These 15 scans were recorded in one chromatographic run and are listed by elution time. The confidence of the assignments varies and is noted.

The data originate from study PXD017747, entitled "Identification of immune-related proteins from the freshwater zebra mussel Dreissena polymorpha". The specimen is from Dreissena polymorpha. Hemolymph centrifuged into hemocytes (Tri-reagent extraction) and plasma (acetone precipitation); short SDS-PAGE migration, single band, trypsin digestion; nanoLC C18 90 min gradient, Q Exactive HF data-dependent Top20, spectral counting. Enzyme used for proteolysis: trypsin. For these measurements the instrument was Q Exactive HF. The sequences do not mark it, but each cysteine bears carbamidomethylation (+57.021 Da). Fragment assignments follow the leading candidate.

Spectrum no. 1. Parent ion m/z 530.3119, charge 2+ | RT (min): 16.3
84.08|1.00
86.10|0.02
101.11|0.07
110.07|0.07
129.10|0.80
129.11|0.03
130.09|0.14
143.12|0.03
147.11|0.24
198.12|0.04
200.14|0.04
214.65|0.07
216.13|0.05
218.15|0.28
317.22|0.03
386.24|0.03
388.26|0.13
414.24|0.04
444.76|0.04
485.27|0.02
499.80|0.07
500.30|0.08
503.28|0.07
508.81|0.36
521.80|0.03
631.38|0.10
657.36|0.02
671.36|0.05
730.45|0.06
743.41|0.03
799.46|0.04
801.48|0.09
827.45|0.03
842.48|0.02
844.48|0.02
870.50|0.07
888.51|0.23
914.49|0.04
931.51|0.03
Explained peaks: no ion series assigned
Top hit: none found

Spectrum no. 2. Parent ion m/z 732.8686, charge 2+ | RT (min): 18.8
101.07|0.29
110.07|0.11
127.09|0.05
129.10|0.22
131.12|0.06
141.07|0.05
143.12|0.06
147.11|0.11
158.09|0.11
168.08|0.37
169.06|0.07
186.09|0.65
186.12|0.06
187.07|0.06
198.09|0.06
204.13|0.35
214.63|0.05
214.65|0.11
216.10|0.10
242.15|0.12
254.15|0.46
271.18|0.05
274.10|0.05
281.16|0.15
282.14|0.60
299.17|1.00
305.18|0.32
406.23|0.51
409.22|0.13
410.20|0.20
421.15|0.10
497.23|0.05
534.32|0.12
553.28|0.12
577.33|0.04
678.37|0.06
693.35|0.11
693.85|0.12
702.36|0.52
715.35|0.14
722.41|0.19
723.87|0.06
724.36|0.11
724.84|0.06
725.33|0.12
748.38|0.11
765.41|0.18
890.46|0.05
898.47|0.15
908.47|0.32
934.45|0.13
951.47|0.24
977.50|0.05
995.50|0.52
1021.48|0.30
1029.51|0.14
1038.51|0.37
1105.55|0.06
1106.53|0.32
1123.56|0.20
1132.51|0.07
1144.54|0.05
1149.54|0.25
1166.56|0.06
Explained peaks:
m/z 147.11: y1 +K
m/z 204.13: y2 +G
m/z 305.18: y3 +T
m/z 406.23: y4 +T
m/z 577.33: y5 +K[Carbamyl]
m/z 678.37: y6 +T
m/z 765.41: y7 +S
m/z 951.47: y9 +GE
m/z 1038.51: y10 +S
m/z 1166.56: y11 +Q
m/z 186.09: b2 +QG
m/z 299.17: b3 +I
m/z 129.10: y1-H2O
m/z 186.12: y2-H2O
m/z 748.38: y7-NH3
m/z 934.45: y9-NH3
m/z 1021.48: y10-NH3
m/z 1149.54: y11-NH3
m/z 168.08: b2-H2O
m/z 169.06: b2-NH3
m/z 281.16: b3-H2O
m/z 282.14: b3-NH3
m/z 409.22: b4-H2O
m/z 410.20: b4-NH3
m/z 497.23: b5-NH3
m/z 101.07: a1
m/z 158.09: a2
m/z 271.18: a3
m/z 723.87: parent-H2O++
m/z 724.36: parent-NH3++
m/z 187.07: internal-GE
m/z 198.09: internal-QS-H2O
m/z 216.10: internal-QS
m/z 242.15: internal-IQ
m/z 274.10: internal-SGE
Top hit: QGIQSGESTK[Carbamyl]TTGK, probability 0.90

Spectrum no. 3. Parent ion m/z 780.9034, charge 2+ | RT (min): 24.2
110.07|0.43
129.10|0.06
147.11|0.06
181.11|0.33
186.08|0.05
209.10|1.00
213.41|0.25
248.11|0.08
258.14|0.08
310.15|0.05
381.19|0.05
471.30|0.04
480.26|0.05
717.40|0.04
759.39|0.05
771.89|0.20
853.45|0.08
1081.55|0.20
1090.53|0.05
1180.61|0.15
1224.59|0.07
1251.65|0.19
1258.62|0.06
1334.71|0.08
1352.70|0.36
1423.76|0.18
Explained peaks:
m/z 147.11: y1 +K
m/z 471.30: y4 +PVQ
m/z 1081.55: y10
m/z 1180.61: y11 +V
m/z 1251.65: y12 +A
m/z 1352.70: y13 +T
m/z 1423.76: y14 +A
m/z 209.10: b2 +HA
m/z 310.15: b3 +T
m/z 381.19: b4 +A
m/z 480.26: b5 +V
m/z 1090.53: b11
m/z 129.10: y1-H2O
m/z 258.14: y2-NH3
m/z 1334.71: y13-H2O
m/z 181.11: a2
m/z 771.89: parent-H2O++
m/z 110.07: immonium H
Top hit: HATAVVEGTTTPVQK, carrying a sodium ion in place of a proton (+21.982 Da) at an undetermined site, probability 0.90

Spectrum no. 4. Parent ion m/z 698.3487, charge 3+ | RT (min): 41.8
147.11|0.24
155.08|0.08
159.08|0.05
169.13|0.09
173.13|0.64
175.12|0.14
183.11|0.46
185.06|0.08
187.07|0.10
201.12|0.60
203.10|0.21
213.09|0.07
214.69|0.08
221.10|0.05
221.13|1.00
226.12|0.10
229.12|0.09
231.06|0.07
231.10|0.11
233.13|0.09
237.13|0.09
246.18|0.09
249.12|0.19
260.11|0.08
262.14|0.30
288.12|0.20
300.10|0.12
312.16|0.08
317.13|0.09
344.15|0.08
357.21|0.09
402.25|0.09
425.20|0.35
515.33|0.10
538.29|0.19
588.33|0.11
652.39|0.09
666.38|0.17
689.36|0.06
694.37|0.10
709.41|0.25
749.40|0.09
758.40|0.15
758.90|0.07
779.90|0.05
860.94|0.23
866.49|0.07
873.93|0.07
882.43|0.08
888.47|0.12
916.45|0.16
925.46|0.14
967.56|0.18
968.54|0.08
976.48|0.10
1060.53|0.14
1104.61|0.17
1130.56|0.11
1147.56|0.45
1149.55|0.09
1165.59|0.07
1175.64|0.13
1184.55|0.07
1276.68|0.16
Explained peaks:
m/z 147.11: y1 +K
m/z 262.14: y2 +D
m/z 425.20: y3 +Y
m/z 538.29: y4 +L
m/z 666.38: y5 +K
m/z 866.49: y7 +TV
m/z 967.56: y8 +T
m/z 1104.61: y9 +H
m/z 1175.64: y10 +A
m/z 588.33: y10++
m/z 1276.68: y11 +T
m/z 860.94: y15++
m/z 925.46: y16++ +E
m/z 916.45: b16++
m/z 694.37: y12-NH3++
m/z 758.40: y13-NH3++
m/z 226.12: b2-H2O
m/z 288.12: internal-TEG
m/z 317.13: internal-GMQ
Top hit: [Carbamyl]-VTEGMQQTAHTTVKLYDK, probability 0.45

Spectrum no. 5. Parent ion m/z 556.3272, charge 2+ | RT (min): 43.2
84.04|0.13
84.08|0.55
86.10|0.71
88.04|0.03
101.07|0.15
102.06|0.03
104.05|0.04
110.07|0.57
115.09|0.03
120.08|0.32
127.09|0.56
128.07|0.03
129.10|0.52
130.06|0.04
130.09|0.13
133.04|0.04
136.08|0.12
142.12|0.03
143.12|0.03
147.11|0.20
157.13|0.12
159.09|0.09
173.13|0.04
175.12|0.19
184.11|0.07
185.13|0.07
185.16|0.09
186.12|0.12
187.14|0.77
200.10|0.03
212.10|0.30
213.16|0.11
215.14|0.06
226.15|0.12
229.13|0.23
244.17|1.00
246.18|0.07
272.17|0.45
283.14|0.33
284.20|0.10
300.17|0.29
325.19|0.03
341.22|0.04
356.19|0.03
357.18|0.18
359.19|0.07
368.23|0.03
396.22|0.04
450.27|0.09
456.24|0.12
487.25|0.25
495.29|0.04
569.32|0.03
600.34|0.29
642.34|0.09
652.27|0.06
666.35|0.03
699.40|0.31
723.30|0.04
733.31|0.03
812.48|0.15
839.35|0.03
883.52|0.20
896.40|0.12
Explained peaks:
m/z 147.11: y1 +K
m/z 244.17: y2 +P
m/z 359.19: y3 +D
m/z 487.25: y5 +GA
m/z 600.34: y6 +L
m/z 699.40: y7 +V
m/z 812.48: y8 +I
m/z 883.52: y9 +A
m/z 229.13: b2 +GK[Carbamyl]
m/z 300.17: b3 +A
m/z 129.10: y1-H2O
m/z 130.09: y1-NH3
m/z 226.15: y2-H2O
m/z 212.10: b2-NH3
m/z 283.14: b3-NH3
m/z 396.22: b4-NH3
m/z 495.29: b5-NH3
m/z 368.23: b8-H2O++
m/z 272.17: a3
m/z 157.13: internal-AI-CO
m/z 185.13: internal-AI
m/z 185.16: internal-IV-CO
m/z 213.16: internal-IV
m/z 284.20: internal-AIV
m/z 341.22: internal-VLGA
m/z 357.18: internal-LGAD
m/z 84.08: immonium K-NH3
m/z 86.10: immonium L/I
m/z 88.04: immonium D
Top hit: GK[Carbamyl]AIVLGADPK, probability 0.85; alternatively [Carbamyl]-GKAIVLGADPK, probability 0.05

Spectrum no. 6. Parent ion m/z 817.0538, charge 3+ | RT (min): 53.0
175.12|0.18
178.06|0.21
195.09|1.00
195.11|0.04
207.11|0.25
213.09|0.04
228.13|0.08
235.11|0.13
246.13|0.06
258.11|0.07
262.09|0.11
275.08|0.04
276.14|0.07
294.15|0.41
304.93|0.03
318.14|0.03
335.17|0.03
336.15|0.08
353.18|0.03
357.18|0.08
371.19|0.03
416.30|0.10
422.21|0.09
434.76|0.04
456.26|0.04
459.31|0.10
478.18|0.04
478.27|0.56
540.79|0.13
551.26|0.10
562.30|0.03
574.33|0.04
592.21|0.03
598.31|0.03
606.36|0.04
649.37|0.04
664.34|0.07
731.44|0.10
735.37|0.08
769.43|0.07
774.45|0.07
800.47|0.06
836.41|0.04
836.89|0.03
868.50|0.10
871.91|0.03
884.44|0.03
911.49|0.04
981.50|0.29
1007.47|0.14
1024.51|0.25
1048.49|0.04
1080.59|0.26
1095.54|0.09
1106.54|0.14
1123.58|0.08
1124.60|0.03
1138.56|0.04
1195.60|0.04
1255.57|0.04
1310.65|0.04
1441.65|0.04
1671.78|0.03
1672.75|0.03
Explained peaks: no ion series assigned
Top hit: unassigned

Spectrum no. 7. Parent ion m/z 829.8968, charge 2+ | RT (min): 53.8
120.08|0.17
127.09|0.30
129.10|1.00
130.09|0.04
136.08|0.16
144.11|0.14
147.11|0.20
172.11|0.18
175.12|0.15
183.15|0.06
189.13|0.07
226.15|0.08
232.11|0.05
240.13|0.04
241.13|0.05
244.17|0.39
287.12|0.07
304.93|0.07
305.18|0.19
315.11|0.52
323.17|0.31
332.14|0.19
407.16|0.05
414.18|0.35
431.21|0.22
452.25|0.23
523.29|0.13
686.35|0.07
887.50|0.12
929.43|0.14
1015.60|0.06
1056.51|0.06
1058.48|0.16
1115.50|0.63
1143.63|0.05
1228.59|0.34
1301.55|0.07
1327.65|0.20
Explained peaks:
m/z 147.11: y1 +K
m/z 305.18: y3 +GT
m/z 452.25: y4 +F
m/z 523.29: y5 +A
m/z 686.35: y6 +Y
m/z 929.43: y8 +NE
m/z 1058.48: y9 +E
m/z 1115.50: y10 +G
m/z 1228.59: y11 +I
m/z 1327.65: y12 +V
m/z 332.14: b2 +K[Carbamyl]C
m/z 431.21: b3 +V
m/z 129.10: y1-H2O
m/z 130.09: y1-NH3
m/z 315.11: b2-NH3
m/z 414.18: b3-NH3
m/z 144.11: a1
m/z 407.16: internal-NEY
m/z 120.08: immonium F
m/z 136.08: immonium Y
Top hit: K[Carbamyl]CVIGENEYAFGTK, probability 0.80; alternatively [Carbamyl]-KCVIGENEYAFGTK, probability 0.10

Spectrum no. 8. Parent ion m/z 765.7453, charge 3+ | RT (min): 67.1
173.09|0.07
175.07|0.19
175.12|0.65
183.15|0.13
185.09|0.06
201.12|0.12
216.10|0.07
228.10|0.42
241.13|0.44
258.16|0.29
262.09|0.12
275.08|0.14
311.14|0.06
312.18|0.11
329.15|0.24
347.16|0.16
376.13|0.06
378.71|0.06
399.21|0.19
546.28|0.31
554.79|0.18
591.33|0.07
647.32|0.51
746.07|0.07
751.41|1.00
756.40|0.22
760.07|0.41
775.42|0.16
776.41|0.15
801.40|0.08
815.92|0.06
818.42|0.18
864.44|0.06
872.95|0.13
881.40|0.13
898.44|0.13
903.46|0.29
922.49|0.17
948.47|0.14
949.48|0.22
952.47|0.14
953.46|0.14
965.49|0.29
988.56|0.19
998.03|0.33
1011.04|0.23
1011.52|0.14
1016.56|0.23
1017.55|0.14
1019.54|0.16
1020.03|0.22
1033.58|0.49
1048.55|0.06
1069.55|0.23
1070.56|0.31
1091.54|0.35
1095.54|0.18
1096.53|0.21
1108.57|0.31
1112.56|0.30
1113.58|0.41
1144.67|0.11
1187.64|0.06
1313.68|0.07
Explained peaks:
m/z 175.12: y1 +R
m/z 591.33: y4 +PYR
m/z 898.44: y6 +CF
m/z 1011.52: y7 +I
m/z 1108.57: y8 +P
m/z 554.79: y8++
m/z 1019.54: y16++
m/z 258.16: b2 +TR
m/z 756.40: b7
m/z 378.71: b7++
m/z 903.46: b8 +F
m/z 1016.56: b9 +I
m/z 1187.64: b10 +K[Carbamyl]
m/z 881.40: y6-NH3
m/z 1091.54: y8-NH3
m/z 546.28: y8-NH3++
m/z 241.13: b2-NH3
m/z 988.56: a9
m/z 760.07: parent-NH3+++
m/z 1020.03: y16++ isotope
Top hit: TRPSLNSFIK[Carbamyl]PICFPYRR, probability 0.90

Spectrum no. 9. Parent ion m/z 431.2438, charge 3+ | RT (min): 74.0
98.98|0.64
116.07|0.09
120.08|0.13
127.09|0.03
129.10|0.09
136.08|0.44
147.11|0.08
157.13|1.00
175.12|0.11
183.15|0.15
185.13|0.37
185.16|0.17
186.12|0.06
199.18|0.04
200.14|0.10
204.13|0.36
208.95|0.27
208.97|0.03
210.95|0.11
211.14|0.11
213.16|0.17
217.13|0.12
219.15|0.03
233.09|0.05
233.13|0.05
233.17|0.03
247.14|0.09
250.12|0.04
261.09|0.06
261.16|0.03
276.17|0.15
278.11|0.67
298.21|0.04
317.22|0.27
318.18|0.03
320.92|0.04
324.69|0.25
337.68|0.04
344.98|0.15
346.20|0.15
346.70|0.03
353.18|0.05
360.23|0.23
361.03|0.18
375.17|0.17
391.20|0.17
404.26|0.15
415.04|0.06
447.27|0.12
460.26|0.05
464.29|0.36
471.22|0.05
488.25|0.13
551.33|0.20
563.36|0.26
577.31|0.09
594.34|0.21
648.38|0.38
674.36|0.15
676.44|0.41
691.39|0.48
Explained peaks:
m/z 175.12: y1 +R
m/z 276.17: y2 +T
m/z 447.27: y3 +K[Carbamyl]
m/z 594.34: y4 +F
m/z 691.39: y5 +P
m/z 346.20: y5++
m/z 278.11: b2 +YN
m/z 391.20: b3 +I
m/z 488.25: b4 +P
m/z 577.31: y4-NH3
m/z 674.36: y5-NH3
m/z 337.68: y5-NH3++
m/z 261.09: b2-NH3
m/z 471.22: b4-NH3
m/z 250.12: a2
m/z 460.26: a4
m/z 120.08: immonium F
m/z 136.08: immonium Y
Top hit: YNIPLPFK[Carbamyl]TR, probability 0.90

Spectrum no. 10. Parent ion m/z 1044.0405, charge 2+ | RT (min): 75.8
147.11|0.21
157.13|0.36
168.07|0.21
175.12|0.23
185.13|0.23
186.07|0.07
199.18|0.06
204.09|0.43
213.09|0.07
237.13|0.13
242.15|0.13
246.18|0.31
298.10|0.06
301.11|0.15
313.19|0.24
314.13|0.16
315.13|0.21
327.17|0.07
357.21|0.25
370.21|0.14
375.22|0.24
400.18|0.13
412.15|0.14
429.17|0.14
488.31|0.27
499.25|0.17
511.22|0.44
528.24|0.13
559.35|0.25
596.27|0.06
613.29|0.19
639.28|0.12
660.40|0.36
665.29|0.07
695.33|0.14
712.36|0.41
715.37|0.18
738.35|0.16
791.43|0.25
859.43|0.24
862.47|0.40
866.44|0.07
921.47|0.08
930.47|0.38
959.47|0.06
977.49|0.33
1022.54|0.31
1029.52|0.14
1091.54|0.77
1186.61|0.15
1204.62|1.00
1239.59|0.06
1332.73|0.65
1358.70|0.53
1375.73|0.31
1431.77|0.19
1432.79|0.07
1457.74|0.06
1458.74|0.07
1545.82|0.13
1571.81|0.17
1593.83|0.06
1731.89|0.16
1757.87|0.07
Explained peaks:
m/z 147.11: y1 +K
m/z 246.18: y2 +V
m/z 375.22: y3 +E
m/z 488.31: y4 +L
m/z 559.35: y5 +A
m/z 660.40: y6 +T
m/z 791.43: y7 +M
m/z 862.47: y8 +A
m/z 977.49: y9 +D
m/z 1091.54: y10 +N
m/z 1204.62: y11 +L
m/z 1375.73: y12 +K[Carbamyl]
m/z 859.43: y15++ +ENV
m/z 185.13: b2 +AI
m/z 313.19: b3 +Q
m/z 370.21: b4 +G
m/z 499.25: b5 +E
m/z 613.29: b6 +N
m/z 712.36: b7 +V
m/z 921.47: b17++
m/z 357.21: y3-H2O
m/z 959.47: y9-H2O
m/z 1186.61: y11-H2O
m/z 1358.70: y12-NH3
m/z 1571.81: y14-NH3
m/z 1757.87: y16-NH3
m/z 596.27: b6-NH3
m/z 695.33: b7-NH3
m/z 866.44: b8-NH3
m/z 157.13: a2
m/z 242.15: internal-IQ
m/z 301.11: internal-GEN
m/z 315.13: internal-QGE
m/z 400.18: internal-GENV
m/z 429.17: internal-QGEN
Top hit: AIQGENVK[Carbamyl]LNDAMTALEVK, probability 0.90

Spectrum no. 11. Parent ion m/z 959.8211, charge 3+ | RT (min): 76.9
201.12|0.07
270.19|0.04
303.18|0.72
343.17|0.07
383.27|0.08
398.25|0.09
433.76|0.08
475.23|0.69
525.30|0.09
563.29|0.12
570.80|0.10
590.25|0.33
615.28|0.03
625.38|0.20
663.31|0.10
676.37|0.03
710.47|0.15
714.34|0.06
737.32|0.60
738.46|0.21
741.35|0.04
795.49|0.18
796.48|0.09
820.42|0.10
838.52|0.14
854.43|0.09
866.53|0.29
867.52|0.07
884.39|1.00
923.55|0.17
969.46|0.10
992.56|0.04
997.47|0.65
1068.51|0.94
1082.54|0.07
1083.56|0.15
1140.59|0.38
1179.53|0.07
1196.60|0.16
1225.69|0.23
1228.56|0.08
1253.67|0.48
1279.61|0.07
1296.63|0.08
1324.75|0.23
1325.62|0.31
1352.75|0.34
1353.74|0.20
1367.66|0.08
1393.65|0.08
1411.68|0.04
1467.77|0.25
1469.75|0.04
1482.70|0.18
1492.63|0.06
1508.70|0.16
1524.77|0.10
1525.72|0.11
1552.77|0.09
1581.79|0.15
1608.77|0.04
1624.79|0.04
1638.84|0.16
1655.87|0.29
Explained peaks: no ion series assigned
Top hit: not identified

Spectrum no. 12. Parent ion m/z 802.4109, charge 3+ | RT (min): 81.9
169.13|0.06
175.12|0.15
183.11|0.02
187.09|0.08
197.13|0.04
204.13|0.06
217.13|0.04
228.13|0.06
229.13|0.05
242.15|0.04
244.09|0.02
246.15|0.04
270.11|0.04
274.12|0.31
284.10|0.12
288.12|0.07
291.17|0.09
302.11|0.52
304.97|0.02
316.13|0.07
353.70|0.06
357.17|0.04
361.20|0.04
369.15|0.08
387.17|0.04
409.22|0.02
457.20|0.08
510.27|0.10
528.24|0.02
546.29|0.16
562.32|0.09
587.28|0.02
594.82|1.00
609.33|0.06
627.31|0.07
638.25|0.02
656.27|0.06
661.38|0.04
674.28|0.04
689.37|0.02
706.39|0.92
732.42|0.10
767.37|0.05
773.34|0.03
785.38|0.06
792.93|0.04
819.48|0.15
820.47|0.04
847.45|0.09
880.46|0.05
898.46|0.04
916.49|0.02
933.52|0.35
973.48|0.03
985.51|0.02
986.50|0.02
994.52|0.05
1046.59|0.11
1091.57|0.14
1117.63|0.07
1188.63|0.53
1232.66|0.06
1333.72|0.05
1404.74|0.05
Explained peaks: no ion series assigned
Top hit: unassigned

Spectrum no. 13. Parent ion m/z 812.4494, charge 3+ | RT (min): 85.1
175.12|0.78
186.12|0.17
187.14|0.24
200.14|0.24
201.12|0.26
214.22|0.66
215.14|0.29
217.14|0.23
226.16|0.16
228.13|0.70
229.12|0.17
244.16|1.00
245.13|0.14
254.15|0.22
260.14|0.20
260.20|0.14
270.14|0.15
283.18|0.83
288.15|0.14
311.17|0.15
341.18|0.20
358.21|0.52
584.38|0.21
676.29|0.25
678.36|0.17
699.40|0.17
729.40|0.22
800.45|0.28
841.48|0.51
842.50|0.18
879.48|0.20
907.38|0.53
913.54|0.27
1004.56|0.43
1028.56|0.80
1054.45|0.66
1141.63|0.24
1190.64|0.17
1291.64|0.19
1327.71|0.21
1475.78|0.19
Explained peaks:
m/z 244.16: y2 +PK
m/z 358.21: y3 +N
m/z 584.38: y5 +LL
m/z 699.40: y6 +D
m/z 800.45: y7 +T
m/z 913.54: y8 +I
m/z 1028.56: y9 +D
m/z 1141.63: y10 +L
m/z 1327.71: y11 +W
m/z 260.14: b2 +MK
m/z 678.36: b6
m/z 226.16: y2-H2O
m/z 341.18: y3-NH3
m/z 729.40: y12-NH3++
m/z 283.18: internal-PGK
Top hit: MKGTIFPGKFWLDITDLLNPK at M+1, probability 0.75; alternatively MKGTIFPGKFWIDITDLLNPK at M+1, probability 0.25

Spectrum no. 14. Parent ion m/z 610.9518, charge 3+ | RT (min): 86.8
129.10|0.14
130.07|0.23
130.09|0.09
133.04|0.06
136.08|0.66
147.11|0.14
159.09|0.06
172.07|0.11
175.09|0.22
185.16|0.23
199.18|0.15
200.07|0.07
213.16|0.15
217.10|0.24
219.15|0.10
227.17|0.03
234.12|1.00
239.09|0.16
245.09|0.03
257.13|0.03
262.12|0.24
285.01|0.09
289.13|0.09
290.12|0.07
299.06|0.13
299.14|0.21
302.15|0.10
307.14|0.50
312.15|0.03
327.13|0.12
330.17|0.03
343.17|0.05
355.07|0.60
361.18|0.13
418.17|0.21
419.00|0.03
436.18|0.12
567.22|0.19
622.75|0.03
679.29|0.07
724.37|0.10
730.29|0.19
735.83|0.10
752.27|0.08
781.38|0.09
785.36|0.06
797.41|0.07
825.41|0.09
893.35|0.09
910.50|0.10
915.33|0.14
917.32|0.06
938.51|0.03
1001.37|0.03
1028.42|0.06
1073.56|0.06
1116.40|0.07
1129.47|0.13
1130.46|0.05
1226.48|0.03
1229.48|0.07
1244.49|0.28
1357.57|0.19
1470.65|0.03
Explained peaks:
m/z 147.11: y1 +K
m/z 307.14: y2 +C
m/z 436.18: y3 +E
m/z 567.22: y4 +M
m/z 730.29: y5 +Y
m/z 893.35: y6 +Y
m/z 1244.49: y9 +D[Cation:Na]TL
m/z 622.75: y9++
m/z 1357.57: y10 +L
m/z 679.29: y10++
m/z 1470.65: y11 +L
m/z 735.83: y11++
m/z 785.36: y12++ +V
m/z 262.12: b2 +NF
m/z 361.18: b3 +V
m/z 724.37: b6 +LLD[Cation:Na]
m/z 825.41: b7 +T
m/z 938.51: b8 +L
m/z 129.10: y1-H2O
m/z 130.09: y1-NH3
m/z 289.13: y2-H2O
m/z 290.12: y2-NH3
m/z 418.17: y3-H2O
m/z 1226.48: y9-H2O
m/z 245.09: b2-NH3
m/z 343.17: b3-H2O
m/z 234.12: a2
m/z 797.41: a7
m/z 910.50: a8
m/z 185.16: internal-VL-CO
m/z 199.18: internal-LL-CO
m/z 213.16: internal-VL
m/z 227.17: internal-LL
m/z 299.14: internal-YY-CO
m/z 327.13: internal-YY
m/z 133.04: immonium C(cam)
m/z 136.08: immonium Y
Top hit: NFVLLDTLYYMECK with a sodium ion in place of a proton (+21.982 Da) (unlocalised), probability 0.90

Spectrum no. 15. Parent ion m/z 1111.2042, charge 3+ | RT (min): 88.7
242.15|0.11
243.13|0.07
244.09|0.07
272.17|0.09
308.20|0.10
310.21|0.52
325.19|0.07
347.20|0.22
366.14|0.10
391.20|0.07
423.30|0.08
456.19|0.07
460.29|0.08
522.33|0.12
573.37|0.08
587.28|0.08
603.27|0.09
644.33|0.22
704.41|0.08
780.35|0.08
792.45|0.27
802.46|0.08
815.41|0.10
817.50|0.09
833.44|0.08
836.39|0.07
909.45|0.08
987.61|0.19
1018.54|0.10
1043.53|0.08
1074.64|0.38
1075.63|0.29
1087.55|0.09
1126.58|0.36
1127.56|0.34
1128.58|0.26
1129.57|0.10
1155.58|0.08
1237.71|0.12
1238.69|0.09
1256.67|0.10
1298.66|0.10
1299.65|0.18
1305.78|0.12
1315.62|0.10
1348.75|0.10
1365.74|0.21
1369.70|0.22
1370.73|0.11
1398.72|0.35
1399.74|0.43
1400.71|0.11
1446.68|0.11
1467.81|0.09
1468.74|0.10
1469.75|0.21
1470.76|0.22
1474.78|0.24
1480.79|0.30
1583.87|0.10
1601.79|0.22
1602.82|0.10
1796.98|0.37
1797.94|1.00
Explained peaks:
m/z 347.20: y3 +TAR
m/z 460.29: y4 +I
m/z 573.37: y5 +L
m/z 704.41: y6 +M
m/z 817.50: y7 +L
m/z 987.61: y9 +GI
m/z 1074.64: y10 +S
m/z 1601.79: y29++
m/z 587.28: b6-H2O
Top hit: EGASFIQAYTDINM[Oxidation]NQVAQCSGILMLITAR, probability 0.90